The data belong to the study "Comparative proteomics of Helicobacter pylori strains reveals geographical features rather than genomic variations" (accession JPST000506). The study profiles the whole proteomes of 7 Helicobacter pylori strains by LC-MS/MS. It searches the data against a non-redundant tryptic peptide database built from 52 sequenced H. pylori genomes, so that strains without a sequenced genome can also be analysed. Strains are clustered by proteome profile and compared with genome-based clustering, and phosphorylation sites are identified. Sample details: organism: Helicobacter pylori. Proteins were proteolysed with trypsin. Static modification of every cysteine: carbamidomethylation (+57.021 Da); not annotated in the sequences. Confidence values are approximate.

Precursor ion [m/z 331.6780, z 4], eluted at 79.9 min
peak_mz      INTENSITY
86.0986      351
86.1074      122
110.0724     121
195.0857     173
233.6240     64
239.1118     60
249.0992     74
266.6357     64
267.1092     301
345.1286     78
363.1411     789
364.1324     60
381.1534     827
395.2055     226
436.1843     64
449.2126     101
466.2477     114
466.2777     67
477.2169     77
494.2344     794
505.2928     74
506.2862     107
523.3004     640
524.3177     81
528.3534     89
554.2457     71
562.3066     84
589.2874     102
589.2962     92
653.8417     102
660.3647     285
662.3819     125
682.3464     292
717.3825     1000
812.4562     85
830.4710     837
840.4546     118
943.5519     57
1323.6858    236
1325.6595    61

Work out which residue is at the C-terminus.
Lysine [K].

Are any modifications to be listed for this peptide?
The answer is no.

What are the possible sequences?
HENIIGHGYRK (very strong)

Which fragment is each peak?
y3 (466.2777); y4 (523.3004); y5 (660.3647); y6 (717.3825); y7 (830.4710); y8 (943.5519); b2 (267.1092); b3 (381.1534); b4 (494.2344); b10^2 (589.2962); y4-18 (505.2928); b2-18 (249.0992); b3-18 (363.1411); b3-17 (364.1324); b4-17 (477.2169); a2 (239.1118); imm. L/I (86.0986); imm. H (110.0724)

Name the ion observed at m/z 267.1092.
m/z: 267.1092 | Ion: b2 | Description: the first 2 residues (HE), charge 1+

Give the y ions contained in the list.
y3, y4, y5, y6, y7 and y8.

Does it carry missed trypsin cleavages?
Missed cleavage count: 1; located after R10.

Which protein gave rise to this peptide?
Malate:quinone oxidoreductase (mqo, O24913, Helicobacter pylori), residues 150 to 160.